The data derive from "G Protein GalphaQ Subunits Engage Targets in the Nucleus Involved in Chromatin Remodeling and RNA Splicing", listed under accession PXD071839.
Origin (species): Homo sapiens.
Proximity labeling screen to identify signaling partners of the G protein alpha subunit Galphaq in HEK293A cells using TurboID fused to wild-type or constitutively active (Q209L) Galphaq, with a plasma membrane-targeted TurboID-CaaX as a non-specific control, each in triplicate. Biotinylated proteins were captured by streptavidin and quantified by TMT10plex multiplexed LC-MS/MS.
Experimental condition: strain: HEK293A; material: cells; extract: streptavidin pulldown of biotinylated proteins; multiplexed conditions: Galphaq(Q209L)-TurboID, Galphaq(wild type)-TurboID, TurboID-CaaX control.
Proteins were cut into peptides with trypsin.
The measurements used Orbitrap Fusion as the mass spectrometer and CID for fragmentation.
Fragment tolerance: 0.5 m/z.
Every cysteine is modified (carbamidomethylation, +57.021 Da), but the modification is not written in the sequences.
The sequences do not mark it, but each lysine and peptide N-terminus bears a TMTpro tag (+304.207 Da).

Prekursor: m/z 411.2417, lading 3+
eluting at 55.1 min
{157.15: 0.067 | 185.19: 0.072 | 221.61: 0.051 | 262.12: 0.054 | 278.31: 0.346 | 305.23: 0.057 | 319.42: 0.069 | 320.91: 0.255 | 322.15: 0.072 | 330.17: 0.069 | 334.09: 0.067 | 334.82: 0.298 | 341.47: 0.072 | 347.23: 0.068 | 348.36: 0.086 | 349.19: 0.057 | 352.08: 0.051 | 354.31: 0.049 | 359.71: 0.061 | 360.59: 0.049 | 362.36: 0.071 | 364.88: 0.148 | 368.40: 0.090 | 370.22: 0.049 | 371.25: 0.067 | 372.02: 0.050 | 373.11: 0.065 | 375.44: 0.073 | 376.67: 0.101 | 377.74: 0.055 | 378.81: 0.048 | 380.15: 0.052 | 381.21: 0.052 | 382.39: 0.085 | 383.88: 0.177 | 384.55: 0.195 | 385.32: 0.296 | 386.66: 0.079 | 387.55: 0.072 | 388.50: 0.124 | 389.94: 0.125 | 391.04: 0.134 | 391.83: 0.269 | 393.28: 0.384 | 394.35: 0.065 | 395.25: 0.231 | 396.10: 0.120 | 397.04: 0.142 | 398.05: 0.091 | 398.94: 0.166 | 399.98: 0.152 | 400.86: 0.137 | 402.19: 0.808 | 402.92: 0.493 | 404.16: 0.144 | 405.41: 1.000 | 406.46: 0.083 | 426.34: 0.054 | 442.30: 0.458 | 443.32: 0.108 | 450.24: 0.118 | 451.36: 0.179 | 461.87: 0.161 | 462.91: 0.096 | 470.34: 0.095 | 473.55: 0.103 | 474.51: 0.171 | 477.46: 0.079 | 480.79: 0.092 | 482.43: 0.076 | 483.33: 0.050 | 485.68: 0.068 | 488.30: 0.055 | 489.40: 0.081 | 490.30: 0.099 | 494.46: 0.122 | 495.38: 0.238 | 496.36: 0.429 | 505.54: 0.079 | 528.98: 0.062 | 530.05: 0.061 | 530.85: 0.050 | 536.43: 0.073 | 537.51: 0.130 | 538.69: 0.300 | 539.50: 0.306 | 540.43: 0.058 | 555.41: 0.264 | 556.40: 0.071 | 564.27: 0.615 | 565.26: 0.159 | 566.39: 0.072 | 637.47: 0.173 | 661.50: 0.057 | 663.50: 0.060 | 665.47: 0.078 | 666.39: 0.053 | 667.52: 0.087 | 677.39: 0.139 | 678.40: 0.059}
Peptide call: HIINTSSR
Confidence in the match: 0.98
Other possibilities: none
Calculated mass: 1230.7005 Da
Backbone bonds with an ion: 4 of 7
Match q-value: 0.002
Taxon: Homo sapiens
Fragment annotation:
262.12: y2
278.31: b2^2
334.82: b3^2
391.83: b4^2
405.41: p-H2O^3
442.30: b1 or b5^2
450.24: y4
555.41: b2
556.40: b2 13C
564.27: y5
565.26: y5 13C
677.39: y6
678.40: y6 13C